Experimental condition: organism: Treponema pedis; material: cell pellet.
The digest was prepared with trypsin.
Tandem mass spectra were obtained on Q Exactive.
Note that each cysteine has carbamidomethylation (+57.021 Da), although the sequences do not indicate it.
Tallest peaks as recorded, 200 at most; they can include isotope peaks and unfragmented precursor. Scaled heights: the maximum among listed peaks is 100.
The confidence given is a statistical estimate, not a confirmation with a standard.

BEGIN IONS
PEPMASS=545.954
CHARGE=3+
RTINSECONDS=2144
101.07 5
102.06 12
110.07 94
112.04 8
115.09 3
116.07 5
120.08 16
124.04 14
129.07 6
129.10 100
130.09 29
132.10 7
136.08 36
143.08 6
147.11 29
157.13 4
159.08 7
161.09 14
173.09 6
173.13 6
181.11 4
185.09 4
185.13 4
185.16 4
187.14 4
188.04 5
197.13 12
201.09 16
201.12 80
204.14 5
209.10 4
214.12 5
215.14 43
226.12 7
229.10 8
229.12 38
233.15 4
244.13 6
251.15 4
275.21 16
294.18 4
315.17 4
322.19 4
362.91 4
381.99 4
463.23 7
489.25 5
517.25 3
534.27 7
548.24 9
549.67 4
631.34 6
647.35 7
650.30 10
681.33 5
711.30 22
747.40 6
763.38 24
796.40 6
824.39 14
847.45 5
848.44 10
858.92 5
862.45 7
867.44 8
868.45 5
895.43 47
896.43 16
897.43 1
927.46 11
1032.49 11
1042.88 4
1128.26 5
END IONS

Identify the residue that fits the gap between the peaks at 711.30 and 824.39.
The gap is 113.09, which matches leucine or isoleucine (L/I), residue mass 113.08.

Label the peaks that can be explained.
immonium E (102.06), immonium H (110.07), immonium F (120.08), y1-H2O (129.10), y1-NH3 (130.09), immonium Y (136.08), y1 (147.11), y2 (275.21), int(IAH) (322.19), b4 (548.24), b11^2 (681.33), b5 (711.30), a6 (796.40), b6 (824.39), a7 (867.44), b7 (895.43), b7+i (896.43), b7+2i (897.43), b8 (1032.49)

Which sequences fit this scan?
FRDEYIAHITDKK
Conf.: 0.95